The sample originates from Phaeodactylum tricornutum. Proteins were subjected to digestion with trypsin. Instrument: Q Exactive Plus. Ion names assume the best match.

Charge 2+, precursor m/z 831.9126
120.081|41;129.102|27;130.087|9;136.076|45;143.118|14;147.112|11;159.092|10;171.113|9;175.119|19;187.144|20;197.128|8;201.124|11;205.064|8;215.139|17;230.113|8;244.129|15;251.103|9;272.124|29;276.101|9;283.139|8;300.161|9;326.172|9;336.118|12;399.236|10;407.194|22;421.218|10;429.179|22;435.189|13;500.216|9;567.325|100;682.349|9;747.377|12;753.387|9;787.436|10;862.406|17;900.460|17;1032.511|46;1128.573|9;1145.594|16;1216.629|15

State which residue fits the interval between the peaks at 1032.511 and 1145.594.
They sit 113.083 apart, and that matches leucine or isoleucine (L/I) (residue mass 113.084).

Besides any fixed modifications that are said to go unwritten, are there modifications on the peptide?
Yes, specifically oxidation on M4.

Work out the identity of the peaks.
y1 +R = 175.119, y6 = 747.377, y7 +D = 862.406, y9 +GI = 1032.511, y10 +L = 1145.594, y11 +A = 1216.629, y10-NH3 = 1128.573, b4-H2O = 429.179, b5-H2O = 500.216, a2 = 215.139, internal-GM(ox)A = 276.101, immonium W = 159.092

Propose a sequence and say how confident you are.
ELGM(ox)ALGIDEASVWR (prob. 0.99)

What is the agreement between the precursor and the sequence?
Error +1.4 ppm vs. calculated m/z 831.9114.

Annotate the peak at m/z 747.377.
m/z 747.377 corresponds to y6, i.e. the last 6 residues (EASVWR), charge 1+.

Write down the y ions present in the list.
y1, y6, y7, y9, y10 and y11.

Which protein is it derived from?
GMP synthase [glutamine-hydrolyzing] (PHATRDRAFT_27735, B7G0I5), residues 399 to 413.